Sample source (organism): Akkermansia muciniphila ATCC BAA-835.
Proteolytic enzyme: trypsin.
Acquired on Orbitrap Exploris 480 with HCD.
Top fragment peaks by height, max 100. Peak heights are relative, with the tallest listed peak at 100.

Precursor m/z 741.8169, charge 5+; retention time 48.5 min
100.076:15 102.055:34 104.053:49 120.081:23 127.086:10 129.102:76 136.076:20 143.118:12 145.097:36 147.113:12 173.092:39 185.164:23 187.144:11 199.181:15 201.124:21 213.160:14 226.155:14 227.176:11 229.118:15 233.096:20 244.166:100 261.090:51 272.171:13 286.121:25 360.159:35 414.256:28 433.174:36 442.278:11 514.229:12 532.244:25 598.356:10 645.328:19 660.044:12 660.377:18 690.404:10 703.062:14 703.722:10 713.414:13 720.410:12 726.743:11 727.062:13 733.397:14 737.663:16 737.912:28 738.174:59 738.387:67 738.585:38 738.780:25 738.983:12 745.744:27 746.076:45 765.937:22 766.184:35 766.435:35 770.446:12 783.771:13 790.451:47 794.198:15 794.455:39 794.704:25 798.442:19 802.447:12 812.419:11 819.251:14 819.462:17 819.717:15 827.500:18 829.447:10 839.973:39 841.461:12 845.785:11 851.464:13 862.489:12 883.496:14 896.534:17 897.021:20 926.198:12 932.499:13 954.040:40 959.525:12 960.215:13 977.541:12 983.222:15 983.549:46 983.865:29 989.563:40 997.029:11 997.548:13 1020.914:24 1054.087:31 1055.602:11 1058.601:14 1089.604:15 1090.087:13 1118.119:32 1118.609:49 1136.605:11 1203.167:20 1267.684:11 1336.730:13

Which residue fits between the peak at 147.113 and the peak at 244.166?
A gap of 97.053 fits proline (P), residue mass 97.053.

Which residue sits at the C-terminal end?
K, that is, lysine.

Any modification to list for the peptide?
No.

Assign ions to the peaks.
- 147.113: y1 +K
- 244.166: y2 +P
- 690.404: y12 2+
- 790.451: y14 2+ +TV
- 839.973: y15 2+ +V
- 896.534: y16 2+ +L
- 954.040: y17 2+ +D
- 989.563: y18 2+ +A
- 660.044: y18 3+
- 1054.087: y19 2+ +E
- 703.062: y19 3+
- 1089.604: y20 2+ +A
- 726.743: y20 3+
- 1118.119: y21 2+ +G
- 745.744: y21 3+
- 1203.167: y23 2+ +GL
- 802.447: y23 3+
- 1267.684: y24 2+ +E
- 959.525: y27 3+ +TKI
- 983.222: y28 3+ +A
- 1020.914: y29 3+ +L
- 173.092: b2 +AT
- 433.174: b4 +ME
- 532.244: b5 +V
- 645.328: b6 +I
- 829.447: b8 +LA
- 1058.601: b10 +TK
- 129.102: y1-H2O
- 226.155: y2-H2O
- 286.121: b3-H2O
- 514.229: b5-H2O
- 145.097: a2
- 360.159: int. MEV
- 102.055: imm(E)
- 104.053: imm(M)
- 136.076: imm(Y)
- 660.377: y18 3+ isotope
- 746.076: y21 3+ isotope
- 983.549: y28 3+ isotope

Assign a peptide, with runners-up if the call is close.
ATMEVILATKIEGLGAEADLVTVKAGYGRNYLIPK, firm, 99%

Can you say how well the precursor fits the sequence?
The expected m/z is 741.8117, making the error +7.0 ppm.

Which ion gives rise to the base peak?
The annotation at m/z 244.166 is y2, which stands for the last 2 residues (PK), charge 1+.

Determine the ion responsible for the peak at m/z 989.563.
The ion observed at m/z 989.563 is y18 2+. It represents the last 18 residues (ADLVTVKAGYGRNYLIPK), charge 2+.